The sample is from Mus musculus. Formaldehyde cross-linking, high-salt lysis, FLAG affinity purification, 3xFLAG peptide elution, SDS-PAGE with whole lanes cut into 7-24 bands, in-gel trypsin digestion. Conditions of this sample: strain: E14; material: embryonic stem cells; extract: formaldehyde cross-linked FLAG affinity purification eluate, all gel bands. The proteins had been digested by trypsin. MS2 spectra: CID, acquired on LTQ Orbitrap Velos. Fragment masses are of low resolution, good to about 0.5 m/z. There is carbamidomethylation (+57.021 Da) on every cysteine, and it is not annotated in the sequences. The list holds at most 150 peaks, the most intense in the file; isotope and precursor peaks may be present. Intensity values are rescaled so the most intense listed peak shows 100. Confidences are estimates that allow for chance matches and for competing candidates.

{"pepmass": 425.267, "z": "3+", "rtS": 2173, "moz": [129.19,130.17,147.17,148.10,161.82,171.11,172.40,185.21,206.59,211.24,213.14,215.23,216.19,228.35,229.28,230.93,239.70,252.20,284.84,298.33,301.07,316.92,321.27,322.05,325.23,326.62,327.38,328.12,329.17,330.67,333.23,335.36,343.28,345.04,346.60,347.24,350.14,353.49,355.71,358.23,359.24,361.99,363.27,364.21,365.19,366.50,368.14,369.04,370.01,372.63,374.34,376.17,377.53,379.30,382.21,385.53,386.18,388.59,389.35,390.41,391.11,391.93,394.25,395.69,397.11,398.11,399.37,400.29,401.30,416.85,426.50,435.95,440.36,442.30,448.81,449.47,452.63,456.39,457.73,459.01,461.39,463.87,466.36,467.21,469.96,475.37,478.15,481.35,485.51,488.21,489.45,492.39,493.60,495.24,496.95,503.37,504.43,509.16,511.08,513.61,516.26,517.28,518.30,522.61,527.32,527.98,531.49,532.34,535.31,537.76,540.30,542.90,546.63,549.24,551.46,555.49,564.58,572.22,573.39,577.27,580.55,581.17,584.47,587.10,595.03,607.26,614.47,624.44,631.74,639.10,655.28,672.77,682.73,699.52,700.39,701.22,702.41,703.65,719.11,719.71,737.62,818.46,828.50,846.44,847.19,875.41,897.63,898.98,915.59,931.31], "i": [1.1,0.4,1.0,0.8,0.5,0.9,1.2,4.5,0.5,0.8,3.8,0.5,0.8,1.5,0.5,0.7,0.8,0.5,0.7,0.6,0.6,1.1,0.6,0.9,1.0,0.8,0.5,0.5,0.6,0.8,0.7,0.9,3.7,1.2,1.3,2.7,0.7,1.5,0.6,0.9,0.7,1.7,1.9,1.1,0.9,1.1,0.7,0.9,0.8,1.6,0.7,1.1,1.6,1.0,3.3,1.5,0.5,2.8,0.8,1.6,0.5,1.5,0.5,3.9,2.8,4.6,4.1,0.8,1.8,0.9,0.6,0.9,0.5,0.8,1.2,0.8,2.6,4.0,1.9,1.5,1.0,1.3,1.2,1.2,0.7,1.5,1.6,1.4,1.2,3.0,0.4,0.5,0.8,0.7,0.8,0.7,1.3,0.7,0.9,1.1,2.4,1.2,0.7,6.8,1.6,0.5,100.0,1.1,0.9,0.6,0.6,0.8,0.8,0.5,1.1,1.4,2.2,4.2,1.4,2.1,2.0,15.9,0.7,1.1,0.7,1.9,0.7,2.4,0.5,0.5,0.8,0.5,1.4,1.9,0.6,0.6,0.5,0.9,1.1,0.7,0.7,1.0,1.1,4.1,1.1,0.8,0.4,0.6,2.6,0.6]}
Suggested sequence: LVSKFDKLPVK (near certain)
Mods: none
Elemental formula: C61H104N14O15
Calculated mass: 1272.7806 Da
Intensity explained: 45%
Cleavages seen: 6 of 10
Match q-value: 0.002
Source protein: AT-rich interactive domain-containing protein 1A (Arid1a, A2BH40)
Position in protein: 1803-1813
Observed mass: 1272.779 Da
Stretches of unproven order: S3-K4, F5-K7, P9-V10
Assignments: 531.49 (y9++) | 581.17 (y10++) | 185.21 (a2) | 846.44 (y7) | 456.39 (y4) | 213.14 (b2) | 343.28 (y3) | 564.58 (b10++)